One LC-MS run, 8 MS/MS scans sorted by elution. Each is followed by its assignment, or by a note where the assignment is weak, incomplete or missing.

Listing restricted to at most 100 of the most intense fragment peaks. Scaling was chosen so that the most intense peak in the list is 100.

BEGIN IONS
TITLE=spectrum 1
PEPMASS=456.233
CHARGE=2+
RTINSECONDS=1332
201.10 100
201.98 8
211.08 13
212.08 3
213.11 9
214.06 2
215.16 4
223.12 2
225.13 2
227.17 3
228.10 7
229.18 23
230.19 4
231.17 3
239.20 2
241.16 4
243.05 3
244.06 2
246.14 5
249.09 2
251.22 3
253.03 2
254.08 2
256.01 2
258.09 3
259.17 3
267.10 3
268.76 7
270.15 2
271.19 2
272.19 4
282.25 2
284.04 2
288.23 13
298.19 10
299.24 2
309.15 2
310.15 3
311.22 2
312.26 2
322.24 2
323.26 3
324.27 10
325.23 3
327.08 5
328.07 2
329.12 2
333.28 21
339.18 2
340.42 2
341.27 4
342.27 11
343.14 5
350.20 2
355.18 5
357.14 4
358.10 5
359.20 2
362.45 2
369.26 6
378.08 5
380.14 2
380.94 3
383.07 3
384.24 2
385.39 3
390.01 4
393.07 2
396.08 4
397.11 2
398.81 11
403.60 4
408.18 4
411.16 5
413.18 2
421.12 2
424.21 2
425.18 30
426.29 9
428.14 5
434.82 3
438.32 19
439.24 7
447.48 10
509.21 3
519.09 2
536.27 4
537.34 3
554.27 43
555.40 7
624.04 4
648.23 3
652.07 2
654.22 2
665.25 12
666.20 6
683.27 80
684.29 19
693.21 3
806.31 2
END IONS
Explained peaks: y2 288.23; y3 425.18; y4 554.27; y5 683.27; y5++ 342.27; y6++ 398.81; b2 229.18; b3 358.10; y4-H2O 536.27; y5-H2O 665.25; y5-H2O++ 333.28; b2-H2O 211.08; a2 201.10; p-H2O++ 447.48; y3 iso1 426.29; y4 iso1 555.40; y5 iso1 684.29
Rank 1: DLEEHLR
Conf.: 0.80
Next best: DIEEHLR, probability 0.15
Mass alone cannot separate the I and L versions.

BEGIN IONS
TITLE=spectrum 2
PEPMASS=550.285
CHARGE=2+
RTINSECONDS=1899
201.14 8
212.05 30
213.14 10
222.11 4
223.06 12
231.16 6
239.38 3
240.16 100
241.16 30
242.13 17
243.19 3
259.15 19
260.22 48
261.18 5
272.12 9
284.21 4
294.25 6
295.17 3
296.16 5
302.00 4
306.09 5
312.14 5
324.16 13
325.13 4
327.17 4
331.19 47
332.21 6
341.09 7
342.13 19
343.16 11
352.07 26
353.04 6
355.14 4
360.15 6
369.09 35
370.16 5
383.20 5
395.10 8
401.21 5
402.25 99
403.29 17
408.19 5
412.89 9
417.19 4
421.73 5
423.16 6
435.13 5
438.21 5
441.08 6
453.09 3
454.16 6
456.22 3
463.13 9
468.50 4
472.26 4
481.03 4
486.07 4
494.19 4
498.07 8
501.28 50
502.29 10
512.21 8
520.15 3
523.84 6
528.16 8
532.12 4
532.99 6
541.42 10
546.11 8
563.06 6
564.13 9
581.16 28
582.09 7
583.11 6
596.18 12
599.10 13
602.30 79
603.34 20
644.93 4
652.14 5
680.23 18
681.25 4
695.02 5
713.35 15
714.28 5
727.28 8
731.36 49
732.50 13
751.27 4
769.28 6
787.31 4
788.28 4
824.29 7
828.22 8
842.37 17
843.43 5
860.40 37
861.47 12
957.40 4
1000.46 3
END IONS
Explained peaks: y2 260.22; y3 331.19; y4 402.25; y5 501.28; y6 602.30; y7 731.36; y8 860.40; b2 240.16; b3 369.09; b4 498.07; b5 599.10; b7 769.28; y7-H2O 713.35; y8-H2O 842.37; b2-H2O 222.11; b2-NH3 223.06; b3-NH3 352.07; b4-NH3 481.03; b5-H2O 581.16; b6-H2O 680.23; b7-H2O 751.27; a2 212.05; a3 341.09; p-H2O++ 541.42; b3-NH3 iso1 353.04; b3 iso1 370.16; y4 iso1 403.29; y5 iso1 502.29; y6 iso1 603.34; y7 iso1 732.50; y8 iso1 861.47
Rank 1: (-17.03)-QQEETVAALK
Conf.: 0.99
Modifications: cyclisation to pyroglutamate on the N-terminus
Chemical formula: C47H78N12O18
Theoretical neutral mass: 1098.5557 Da
Backbone bonds with an ion: 7 of 9
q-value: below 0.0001
Protein match: 5-methyltetrahydropteroyltriglutamate--homocysteine methyltransferase (metE, P80877)
Location: 736-745

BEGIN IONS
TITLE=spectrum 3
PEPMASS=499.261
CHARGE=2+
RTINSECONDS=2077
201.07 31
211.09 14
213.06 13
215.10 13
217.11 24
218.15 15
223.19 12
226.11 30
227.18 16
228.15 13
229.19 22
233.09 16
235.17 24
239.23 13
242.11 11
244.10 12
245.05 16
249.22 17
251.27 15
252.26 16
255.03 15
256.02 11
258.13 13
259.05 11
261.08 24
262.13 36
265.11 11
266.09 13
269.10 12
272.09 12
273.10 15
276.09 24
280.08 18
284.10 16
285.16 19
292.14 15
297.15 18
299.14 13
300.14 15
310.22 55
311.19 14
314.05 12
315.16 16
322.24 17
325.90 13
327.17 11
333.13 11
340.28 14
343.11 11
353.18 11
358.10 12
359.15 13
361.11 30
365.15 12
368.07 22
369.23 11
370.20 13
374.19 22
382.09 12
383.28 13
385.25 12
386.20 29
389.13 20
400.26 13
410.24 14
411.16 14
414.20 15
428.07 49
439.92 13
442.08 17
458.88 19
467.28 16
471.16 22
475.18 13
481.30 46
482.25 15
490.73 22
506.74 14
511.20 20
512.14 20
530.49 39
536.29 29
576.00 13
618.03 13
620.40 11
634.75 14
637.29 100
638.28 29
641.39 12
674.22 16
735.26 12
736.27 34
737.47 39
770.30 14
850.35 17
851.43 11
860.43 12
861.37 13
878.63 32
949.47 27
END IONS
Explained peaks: y3 389.13; y4 536.29; y5 637.29; y6 736.27; y7 850.35; b2 262.13; b3 361.11; b2-H2O 244.10; b2-NH3 245.05; b3-H2O 343.11; a3 333.13; y5 iso1 638.28; y7 iso1 851.43
Rank 1: M(+15.99)NVTFTLR
Conf.: 0.95
Modifications: oxidation on M1
Chemical formula: C43H72N12O13S
Theoretical neutral mass: 996.5063 Da
Backbone bonds with an ion: 5 of 7
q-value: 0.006
Protein match: Phosphoserine aminotransferase (serC, P80862)
Location: 295-302

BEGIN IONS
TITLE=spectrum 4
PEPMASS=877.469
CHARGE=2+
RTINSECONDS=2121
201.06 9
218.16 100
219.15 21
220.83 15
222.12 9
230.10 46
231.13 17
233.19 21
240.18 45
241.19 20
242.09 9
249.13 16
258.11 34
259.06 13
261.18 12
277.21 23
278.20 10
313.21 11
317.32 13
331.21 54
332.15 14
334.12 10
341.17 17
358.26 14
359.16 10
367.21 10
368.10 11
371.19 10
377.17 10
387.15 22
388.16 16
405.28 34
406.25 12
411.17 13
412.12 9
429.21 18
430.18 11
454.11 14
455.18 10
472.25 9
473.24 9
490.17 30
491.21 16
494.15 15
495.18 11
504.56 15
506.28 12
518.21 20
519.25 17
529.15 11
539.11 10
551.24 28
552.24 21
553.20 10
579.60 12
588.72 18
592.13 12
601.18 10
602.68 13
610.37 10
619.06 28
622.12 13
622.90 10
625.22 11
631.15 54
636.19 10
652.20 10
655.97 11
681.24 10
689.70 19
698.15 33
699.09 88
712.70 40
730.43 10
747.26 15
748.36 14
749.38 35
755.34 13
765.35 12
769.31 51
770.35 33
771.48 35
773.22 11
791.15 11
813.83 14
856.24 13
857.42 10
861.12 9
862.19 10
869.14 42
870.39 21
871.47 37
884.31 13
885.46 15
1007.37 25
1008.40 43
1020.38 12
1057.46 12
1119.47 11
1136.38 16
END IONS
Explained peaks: y2 218.16; y3 331.21; y4 494.15; y5 551.24; y6 698.15; y7 769.31; y9 1007.37; y13++ 749.38; b2 258.11; b3 405.28; b4 518.21; b6 747.26; b7 884.31; y2-NH3 201.06; y3-H2O 313.21; b2-H2O 240.18; b3-H2O 387.15; b5-H2O 601.18; b6-NH3 730.43; a2 230.10; a3 377.17; b3 iso1 406.25
Rank 1: KEFITQHTAFGYLAK
Conf.: 0.99
Modifications: none
Chemical formula: C83H124N20O22
Theoretical neutral mass: 1752.9199 Da
Backbone bonds with an ion: 11 of 14
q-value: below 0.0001
Protein match: High-affinity zinc uptake system protein ZnuA (znuA, O34966)
Location: 206-220

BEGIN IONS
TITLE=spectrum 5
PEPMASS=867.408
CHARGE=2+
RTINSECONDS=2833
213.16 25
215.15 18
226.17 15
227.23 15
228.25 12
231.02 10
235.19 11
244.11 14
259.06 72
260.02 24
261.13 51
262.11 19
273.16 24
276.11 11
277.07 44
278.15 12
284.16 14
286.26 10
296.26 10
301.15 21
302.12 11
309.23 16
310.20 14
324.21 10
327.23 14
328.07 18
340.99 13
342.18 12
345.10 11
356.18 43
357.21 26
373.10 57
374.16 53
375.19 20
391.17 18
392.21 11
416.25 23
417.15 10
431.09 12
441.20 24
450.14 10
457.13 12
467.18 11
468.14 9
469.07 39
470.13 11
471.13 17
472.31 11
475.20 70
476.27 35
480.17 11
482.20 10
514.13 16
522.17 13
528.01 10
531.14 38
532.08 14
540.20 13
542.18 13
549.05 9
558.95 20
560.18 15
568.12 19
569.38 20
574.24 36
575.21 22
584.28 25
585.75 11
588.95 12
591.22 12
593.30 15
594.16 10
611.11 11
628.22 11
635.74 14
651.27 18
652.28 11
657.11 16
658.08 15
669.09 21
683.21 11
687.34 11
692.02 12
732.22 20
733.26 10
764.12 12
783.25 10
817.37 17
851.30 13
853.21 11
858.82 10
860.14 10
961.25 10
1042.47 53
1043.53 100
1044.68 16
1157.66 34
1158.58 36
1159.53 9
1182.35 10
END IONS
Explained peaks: y2 261.13; y4 475.20; y5 574.24; y6 687.34; y9 1042.47; y10 1157.66; b2 277.07; b3 391.17; y3-H2O 356.18; b2-H2O 259.06; b3-H2O 373.10
Rank 1: EM(+15.99)NWDPEEIVTLNK
Conf.: 0.99
Modifications: oxidation on M2
Chemical formula: C75H116N18O27S
Theoretical neutral mass: 1732.7978 Da
Backbone bonds with an ion: 8 of 13
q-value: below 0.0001
Protein match: Sulfite reductase [NADPH] flavoprotein alpha-component (cysJ, O32214)
Location: 294-307

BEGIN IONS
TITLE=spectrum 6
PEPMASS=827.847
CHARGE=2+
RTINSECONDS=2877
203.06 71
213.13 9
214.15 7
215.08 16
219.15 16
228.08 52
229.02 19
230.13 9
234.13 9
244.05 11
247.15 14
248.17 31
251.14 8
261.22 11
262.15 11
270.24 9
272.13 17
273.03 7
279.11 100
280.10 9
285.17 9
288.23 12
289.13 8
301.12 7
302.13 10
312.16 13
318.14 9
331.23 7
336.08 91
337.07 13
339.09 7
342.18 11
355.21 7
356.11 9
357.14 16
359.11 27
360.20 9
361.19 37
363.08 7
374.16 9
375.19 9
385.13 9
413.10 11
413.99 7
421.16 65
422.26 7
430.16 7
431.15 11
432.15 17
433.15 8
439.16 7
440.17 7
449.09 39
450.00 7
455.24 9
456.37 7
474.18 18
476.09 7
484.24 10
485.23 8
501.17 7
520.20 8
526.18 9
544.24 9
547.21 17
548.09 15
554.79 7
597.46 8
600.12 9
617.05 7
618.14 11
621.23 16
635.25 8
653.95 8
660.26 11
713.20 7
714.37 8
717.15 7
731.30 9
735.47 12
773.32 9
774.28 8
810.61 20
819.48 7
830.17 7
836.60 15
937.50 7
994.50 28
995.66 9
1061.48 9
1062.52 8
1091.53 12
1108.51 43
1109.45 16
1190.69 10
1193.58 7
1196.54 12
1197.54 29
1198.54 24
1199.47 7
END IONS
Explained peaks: y3 361.19; y4 432.15; y5 547.21; y6 660.26; y7 773.32; y9 1061.48; b2 247.15; b9 1108.51; y2-H2O 272.13; a2 219.15; b9 iso1 1109.45
Rank 1: DMTDMC(+57.02)QLIDAADR
Conf.: 0.90
Modifications: carbamidomethylation on C6
Chemical formula: C64H107N19O26S3
Theoretical neutral mass: 1653.6797 Da
Backbone bonds with an ion: 7 of 13
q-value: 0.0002
Protein match: HTH-type transcriptional regulator GlvR (glvR, P54717)
Location: 102-115

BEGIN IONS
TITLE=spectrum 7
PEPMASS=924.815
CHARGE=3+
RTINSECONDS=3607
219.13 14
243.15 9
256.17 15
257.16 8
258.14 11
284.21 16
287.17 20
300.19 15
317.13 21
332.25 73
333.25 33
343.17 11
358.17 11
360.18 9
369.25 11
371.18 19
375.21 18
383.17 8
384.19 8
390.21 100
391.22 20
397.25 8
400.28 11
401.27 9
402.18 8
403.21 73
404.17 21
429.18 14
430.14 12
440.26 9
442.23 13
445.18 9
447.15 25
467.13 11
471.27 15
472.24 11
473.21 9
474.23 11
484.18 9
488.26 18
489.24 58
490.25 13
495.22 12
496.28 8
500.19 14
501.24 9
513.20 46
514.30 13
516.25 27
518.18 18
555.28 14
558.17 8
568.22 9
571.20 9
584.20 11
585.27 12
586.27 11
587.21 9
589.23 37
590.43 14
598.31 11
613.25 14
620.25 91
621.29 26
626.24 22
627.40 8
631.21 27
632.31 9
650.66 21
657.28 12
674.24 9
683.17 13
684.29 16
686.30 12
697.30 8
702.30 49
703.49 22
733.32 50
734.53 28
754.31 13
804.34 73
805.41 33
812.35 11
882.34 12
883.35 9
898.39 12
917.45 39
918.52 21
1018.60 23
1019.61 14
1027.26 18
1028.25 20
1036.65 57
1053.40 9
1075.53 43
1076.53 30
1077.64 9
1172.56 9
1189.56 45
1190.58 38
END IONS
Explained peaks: y4 390.21; y5 489.24; y6 620.25; y7 733.32; y8 804.34; y9 917.45; y10 1018.60; y11 1075.53; y12 1189.56; b3 332.25; b4 403.21; b5 516.25; b6 631.21; b7 702.30; b9 898.39; y12-NH3 1172.56; b6-H2O 613.25; a4 375.21; a5 488.26; y4 iso1 391.22; b4 iso1 404.17; y5 iso1 490.25; y6 iso1 621.29; b6 iso1 632.31; b7 iso1 703.49; y8 iso1 805.41; y9 iso1 918.52; y10 iso1 1019.61; y11 iso1 1076.53; y12 iso1 1190.58
Rank 1: ALFALDAPVSGGDIGAQNGTLAIMVGGEK
Conf.: 0.99
Modifications: none
Chemical formula: C121H198N32O40S
Theoretical neutral mass: 2771.4164 Da
Backbone bonds with an ion: 15 of 28
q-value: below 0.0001
Protein match: Uncharacterized oxidoreductase YkwC (ykwC, O34948)
Location: 114-142

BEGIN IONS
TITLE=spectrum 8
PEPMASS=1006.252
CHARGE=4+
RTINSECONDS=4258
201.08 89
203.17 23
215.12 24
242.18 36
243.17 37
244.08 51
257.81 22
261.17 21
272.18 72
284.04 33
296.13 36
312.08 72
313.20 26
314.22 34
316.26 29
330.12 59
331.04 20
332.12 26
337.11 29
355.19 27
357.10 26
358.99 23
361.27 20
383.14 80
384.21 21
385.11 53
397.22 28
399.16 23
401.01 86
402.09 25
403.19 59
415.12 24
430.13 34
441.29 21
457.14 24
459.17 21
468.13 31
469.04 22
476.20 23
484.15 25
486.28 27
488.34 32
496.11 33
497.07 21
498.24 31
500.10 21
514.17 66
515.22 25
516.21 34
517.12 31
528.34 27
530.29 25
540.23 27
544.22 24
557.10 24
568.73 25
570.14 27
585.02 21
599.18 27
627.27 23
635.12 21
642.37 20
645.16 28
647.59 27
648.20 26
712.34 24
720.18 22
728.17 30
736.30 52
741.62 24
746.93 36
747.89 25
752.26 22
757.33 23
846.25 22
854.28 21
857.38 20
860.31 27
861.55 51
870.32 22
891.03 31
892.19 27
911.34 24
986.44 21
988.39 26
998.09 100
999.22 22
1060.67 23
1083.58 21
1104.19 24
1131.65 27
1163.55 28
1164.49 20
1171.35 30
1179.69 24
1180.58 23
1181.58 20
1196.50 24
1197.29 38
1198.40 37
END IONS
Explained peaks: y5 627.27; y7 911.34; y13++ 736.30; y16++ 891.03; b2 201.08; b3 330.12; b4 401.01; b5 514.17; b6 645.16; b3-H2O 312.08; b4-H2O or y6++ 383.14; b4 iso1 402.09; b5 iso1 515.22
Rank 1: EAEAIMAEAITEIIGAERLDDPLVTTGGEDFHFYAVK
Conf.: 0.90
Modifications: none
Chemical formula: C179H277N43O60S
Theoretical neutral mass: 4020.9667 Da
Backbone bonds with an ion: 9 of 36
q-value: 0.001
Protein match: Amidohydrolase AmhX (amhX, P54983)
Location: 289-325

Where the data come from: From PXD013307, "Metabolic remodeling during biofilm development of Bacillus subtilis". Origin (species): Bacillus subtilis subsp. subtilis NCIB 3610 = ATCC 6051 = DSM 10. Cell pellets lysed in 6 M guanidine HCl with heating, methanol precipitation, reduction/alkylation (TCEP/CAA) in urea, overnight trypsin digestion, Strata-X desalting; peptides analysed by nanoLC-MS/MS on Orbitrap instruments. Sample details: strain: NCIB 3610; material: pellicle biofilm cells; time: 28 h. Peptides were produced with trypsin as the protease. Ion dissociation was performed by HCD. Low-resolution MS/MS; allow 0.5 m/z on fragment masses.